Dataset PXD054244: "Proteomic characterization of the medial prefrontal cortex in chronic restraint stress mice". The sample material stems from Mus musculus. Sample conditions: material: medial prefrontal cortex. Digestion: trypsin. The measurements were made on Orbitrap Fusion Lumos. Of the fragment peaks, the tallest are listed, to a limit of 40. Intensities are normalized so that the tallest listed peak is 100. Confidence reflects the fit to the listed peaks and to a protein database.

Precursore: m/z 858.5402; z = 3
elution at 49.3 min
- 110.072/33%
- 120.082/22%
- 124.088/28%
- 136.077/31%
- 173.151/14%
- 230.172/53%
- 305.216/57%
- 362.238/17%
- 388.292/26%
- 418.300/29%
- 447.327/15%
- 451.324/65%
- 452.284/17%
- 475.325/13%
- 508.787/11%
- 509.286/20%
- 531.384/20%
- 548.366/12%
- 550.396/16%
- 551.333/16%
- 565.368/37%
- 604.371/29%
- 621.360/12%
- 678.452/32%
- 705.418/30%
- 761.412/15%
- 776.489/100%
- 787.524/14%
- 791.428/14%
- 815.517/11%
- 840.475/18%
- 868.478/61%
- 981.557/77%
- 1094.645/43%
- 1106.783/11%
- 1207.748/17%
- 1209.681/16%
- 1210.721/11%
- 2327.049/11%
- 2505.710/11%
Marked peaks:
mz,ion
451.324,y1 +K(+304.21)
550.396,y2 +V
776.489,y4 +PE
362.238,b1 +(+304.21)-G
475.325,b2 +I
604.371,b3 +E
705.418,b4 +T
868.478,b5 +Y
981.557,b6 +L
1094.645,b7 +I
1207.748,b8 +I
447.327,a2
136.077,immonium Y
305.216,cleaved tag
Peptide call: (+304.21)-GIETYLIIASK(+304.21)PEVK(+304.21)
Assignment confidence: 90%
Modifications: a TMTpro tag on the N-terminus, a TMTpro tag on K11 and a TMTpro tag on K15; Precursor error: +12.7 ppm; Share of listed intensity explained: 53%; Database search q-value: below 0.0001; Source protein: Adenylate cyclase type 3 (Adcy3, Q8VHH7)